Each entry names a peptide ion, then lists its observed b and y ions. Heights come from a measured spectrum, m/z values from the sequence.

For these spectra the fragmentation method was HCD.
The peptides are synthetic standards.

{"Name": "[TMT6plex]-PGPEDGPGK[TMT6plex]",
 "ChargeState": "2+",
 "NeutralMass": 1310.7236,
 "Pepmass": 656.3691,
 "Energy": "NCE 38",
 "mass_to_charge": [376.276, 384.244, 433.297, 530.350, 587.371, 610.340, 702.398, 725.367, 782.388, 928.494, 936.462, 985.515],
 "intensity": [20, 16, 7, 12, 100, 10, 12, 73, 5, 10, 4, 9],
 "label": ["y1", "b2", "y2", "y3", "y4", "b4", "y5", "b5", "b6", "y7", "b8", "y8"]}

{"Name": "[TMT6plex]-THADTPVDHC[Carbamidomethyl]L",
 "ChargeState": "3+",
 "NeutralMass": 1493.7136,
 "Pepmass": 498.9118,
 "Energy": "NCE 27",
 "mass_to_charge": [132.102, 234.642, 270.161, 292.133, 327.674, 331.218, 370.673, 378.198, 421.197, 426.724, 429.191, 468.277, 476.258, 533.772, 539.314, 544.218, 602.301, 643.287, 654.341, 682.317, 740.340, 755.389, 841.387, 951.510, 956.414, 1027.451, 1066.537],
 "intensity": [2, 28, 17, 22, 100, 2, 43, 53, 8, 4, 9, 31, 3, 19, 4, 9, 15, 8, 15, 2, 58, 19, 14, 1, 9, 2, 6],
 "label": ["y1", "b2^2+", "b3^2+", "y2", "b4^2+", "b1", "y6^2+", "b5^2+", "y7^2+", "b6^2+", "y3", "b2", "b7^2+", "b8^2+", "b3", "y4", "b9^2+", "y5", "b4", "b10^2+", "y6", "b5", "y7", "b7", "y8", "y9", "b8"]}

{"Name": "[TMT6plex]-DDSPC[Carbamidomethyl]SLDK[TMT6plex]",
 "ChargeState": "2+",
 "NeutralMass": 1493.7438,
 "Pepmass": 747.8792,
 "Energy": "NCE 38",
 "mass_to_charge": [345.197, 376.276, 460.224, 474.755, 491.303, 547.256, 604.387, 644.309, 691.419, 804.340, 851.449, 891.372, 948.502, 1004.456, 1035.534, 1119.483, 1150.561],
 "intensity": [32, 100, 95, 2, 18, 30, 7, 2, 10, 6, 4, 6, 18, 4, 19, 19, 6],
 "label": ["b1", "y1", "b2", "y6^2+", "y2", "b3", "y3", "b4", "y4", "b5", "y5", "b6", "y6", "b7", "y7", "b8", "y8"]}

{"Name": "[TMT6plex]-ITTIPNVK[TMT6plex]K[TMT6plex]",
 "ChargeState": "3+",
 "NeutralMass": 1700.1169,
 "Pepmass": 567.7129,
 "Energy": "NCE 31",
 "mass_to_charge": [343.254, 367.270, 376.276, 416.805, 444.302, 522.352, 545.350, 578.895, 629.418, 658.434, 663.431, 679.942, 733.534, 832.602, 869.529, 946.645, 968.598, 1043.698],
 "intensity": [39, 8, 21, 9, 12, 100, 21, 15, 18, 43, 21, 96, 10, 3, 8, 2, 3, 33],
 "label": ["b1", "y2^2+", "y1", "y3^2+", "b2", "y5^2+", "b3", "y6^2+", "y7^2+", "b4", "b8^2+", "y8^2+", "y2", "y3", "b6", "y4", "b7", "y5"]}

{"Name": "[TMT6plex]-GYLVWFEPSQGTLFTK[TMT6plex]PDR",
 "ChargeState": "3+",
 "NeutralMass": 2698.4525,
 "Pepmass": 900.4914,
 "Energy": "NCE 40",
 "mass_to_charge": [175.119, 287.192, 290.146, 372.732, 387.199, 423.256, 450.255, 496.790, 553.332, 563.339, 603.856, 632.367, 662.407, 696.396, 739.912, 744.457, 788.438, 845.504, 848.487, 852.960, 992.573, 995.555, 1105.657, 1124.598, 1125.610, 1206.704, 1263.726, 1391.784, 1478.816, 1575.869, 1704.912],
 "intensity": [28, 16, 1, 1, 14, 5, 44, 3, 3, 76, 2, 3, 100, 2, 4, 5, 16, 7, 42, 2, 10, 16, 6, 21, 13, 4, 13, 2, 5, 15, 1],
 "label": ["y1", "b1", "y2", "y4^2+", "y3", "y5^2+", "b2", "y6^2+", "y7^2+", "b3", "y8^2+", "y9^2+", "b4", "y10^2+", "y11^2+", "y4", "y12^2+", "y5", "b5", "y13^2+", "y6", "b6", "y7", "b7", "y17^2+", "y8", "y9", "y10", "y11", "y12", "y13"]}

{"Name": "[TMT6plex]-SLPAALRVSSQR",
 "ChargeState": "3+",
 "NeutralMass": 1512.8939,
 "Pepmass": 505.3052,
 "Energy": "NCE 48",
 "mass_to_charge": [175.119, 303.178, 317.202, 390.210, 430.286, 469.803, 477.242, 494.288, 527.339, 542.815, 576.310, 598.376, 669.413, 782.497],
 "intensity": [62, 3, 58, 9, 100, 7, 19, 3, 6, 11, 22, 40, 23, 5],
 "label": ["y1", "y2", "b1", "y3", "b2", "b7^2+", "y4", "y9^2+", "b3", "y10^2+", "y5", "b4", "b5", "b6"]}

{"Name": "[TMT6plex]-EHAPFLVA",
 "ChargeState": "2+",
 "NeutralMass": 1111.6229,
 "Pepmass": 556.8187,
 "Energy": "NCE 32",
 "mass_to_charge": [189.123, 332.684, 359.213, 406.219, 462.761, 496.272, 512.295, 567.309, 811.430, 924.514],
 "intensity": [7, 18, 3, 100, 32, 8, 2, 32, 10, 6],
 "label": ["y2", "b4^2+", "b1", "b5^2+", "b6^2+", "b2", "b7^2+", "b3", "b5", "b6"]}

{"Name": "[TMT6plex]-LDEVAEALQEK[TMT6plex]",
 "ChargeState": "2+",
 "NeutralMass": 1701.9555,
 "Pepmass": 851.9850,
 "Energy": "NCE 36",
 "mass_to_charge": [343.254, 376.276, 458.281, 505.318, 587.324, 633.377, 686.392, 746.461, 757.429, 817.498, 886.472, 946.541, 957.509, 1017.578, 1070.593, 1116.646, 1198.652, 1245.689],
 "intensity": [32, 100, 60, 26, 50, 28, 35, 22, 29, 28, 26, 8, 26, 19, 20, 10, 9, 9],
 "label": ["b1", "y1", "b2", "y2", "b3", "y3", "b4", "y4", "b5", "y5", "b6", "y6", "b7", "y7", "b8", "y8", "b9", "y9"]}

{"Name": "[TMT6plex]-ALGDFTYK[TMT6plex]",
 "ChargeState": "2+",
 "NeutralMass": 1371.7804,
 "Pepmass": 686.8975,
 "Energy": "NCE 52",
 "mass_to_charge": [301.207, 376.276, 414.291, 471.313, 539.339, 586.340, 640.387, 733.408, 787.455, 834.456],
 "intensity": [100, 26, 20, 12, 10, 62, 3, 5, 2, 1],
 "label": ["b1", "y1", "b2", "b3", "y2", "b4", "y3", "b5", "y4", "b6"]}

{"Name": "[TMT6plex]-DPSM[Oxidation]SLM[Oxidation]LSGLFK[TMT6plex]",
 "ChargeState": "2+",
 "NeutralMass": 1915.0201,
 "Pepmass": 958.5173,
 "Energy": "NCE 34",
 "mass_to_charge": [345.197, 376.276, 523.344, 529.282, 636.428, 676.317, 693.450, 763.349, 780.482, 786.422, 876.433, 893.566, 1023.469, 1040.601, 1240.717],
 "intensity": [100, 33, 22, 7, 7, 4, 19, 4, 26, 7, 4, 15, 4, 7, 4],
 "label": ["b1", "y1", "y2", "b3", "y3", "b4", "y4", "b5", "y5", "y12^2+", "b6", "y6", "b7", "y7", "y9"]}

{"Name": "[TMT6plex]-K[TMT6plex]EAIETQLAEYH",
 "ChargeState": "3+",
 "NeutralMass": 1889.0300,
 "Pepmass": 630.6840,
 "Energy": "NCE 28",
 "mass_to_charge": [156.077, 294.218, 319.140, 358.739, 394.258, 448.183, 450.800, 515.321, 519.220, 565.845, 629.874, 632.304, 686.416, 721.935, 786.456, 861.410, 867.988, 900.592, 1029.635, 1130.682, 1258.741],
 "intensity": [100, 1, 42, 8, 8, 6, 8, 14, 5, 10, 77, 3, 54, 54, 83, 1, 17, 1, 2, 1, 1],
 "label": ["y1", "b1^2+", "y2", "b2^2+", "b3^2+", "y3", "b4^2+", "b5^2+", "y4", "b6^2+", "b7^2+", "y5", "b8^2+", "b9^2+", "b10^2+", "y7", "b11^2+", "b4", "b5", "b6", "b7"]}